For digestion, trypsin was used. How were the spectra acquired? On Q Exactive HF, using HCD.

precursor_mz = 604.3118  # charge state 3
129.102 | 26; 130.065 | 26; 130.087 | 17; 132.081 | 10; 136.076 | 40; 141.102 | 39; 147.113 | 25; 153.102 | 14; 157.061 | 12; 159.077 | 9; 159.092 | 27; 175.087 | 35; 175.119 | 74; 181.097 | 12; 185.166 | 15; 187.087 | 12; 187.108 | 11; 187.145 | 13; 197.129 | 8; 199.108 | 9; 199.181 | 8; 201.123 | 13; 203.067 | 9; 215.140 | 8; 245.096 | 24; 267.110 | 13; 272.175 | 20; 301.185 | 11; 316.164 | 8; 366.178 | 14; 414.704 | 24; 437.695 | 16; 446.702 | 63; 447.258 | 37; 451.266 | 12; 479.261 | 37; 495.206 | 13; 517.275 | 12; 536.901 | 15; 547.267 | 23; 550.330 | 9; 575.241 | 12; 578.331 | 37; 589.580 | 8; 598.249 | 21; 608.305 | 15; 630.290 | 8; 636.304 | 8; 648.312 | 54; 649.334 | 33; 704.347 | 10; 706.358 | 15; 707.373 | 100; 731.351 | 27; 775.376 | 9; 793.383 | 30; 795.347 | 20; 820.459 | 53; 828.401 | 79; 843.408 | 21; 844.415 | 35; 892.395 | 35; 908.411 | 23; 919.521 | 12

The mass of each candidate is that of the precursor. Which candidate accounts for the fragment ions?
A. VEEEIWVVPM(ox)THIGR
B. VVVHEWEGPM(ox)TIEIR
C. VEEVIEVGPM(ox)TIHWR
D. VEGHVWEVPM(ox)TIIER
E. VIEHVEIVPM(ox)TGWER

Chosen: E (VIEHVEIVPM(ox)TGWER). The b and y ion matches total 1 for A, 1 for B, 1 for C, 1 for D and 11 for E.

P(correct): 99%
Labelled peaks:
int. TG	159.077
imm W	159.092
y1	175.119
a2	185.166
int. VP	197.129
int. PM(ox)	245.096
int. EH	267.110
int. EHV	366.178
y7-CH4SO 2+	414.704
y7-H2O 2+	437.695
y7 2+	446.702
b8-H2O 2+	451.266
b4	479.261
y4	547.267
b5	578.331
y10-H2O 2+	608.305
y5	648.312
b6	707.373
y6-CH4SO	731.351
y6	795.347
b7	820.459
y7-CH4SO	828.401
y7	892.395
b8	919.521